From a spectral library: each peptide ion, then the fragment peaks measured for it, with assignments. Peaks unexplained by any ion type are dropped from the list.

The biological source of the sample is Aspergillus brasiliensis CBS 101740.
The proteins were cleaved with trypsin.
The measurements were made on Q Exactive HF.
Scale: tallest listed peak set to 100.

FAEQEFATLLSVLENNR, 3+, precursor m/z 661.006
175.1180	12	y1
191.1169	14	a2
219.1119	13	b2
258.1066	12	int. EQ
403.2030	28	y3
476.2146	9	b4
532.2473	64	y4
605.2532	20	b5
628.2985	9	y5-NH3
645.3296	100	y5
744.3971	36	y6
831.4314	97	y7
906.3915	21	b8-H2O
924.3986	9	b8
944.5038	24	y8
Estimated confidence: confident

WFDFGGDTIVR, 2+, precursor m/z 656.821
120.0808	44	Imm-F
159.0915	98	Imm-W
175.1186	36	y1
306.1599	42	a2
488.3138	32	y4
717.3889	58	y7
864.4579	59	y8
979.4813	100	y9
1126.5532	31	y10
Estimated confidence: confident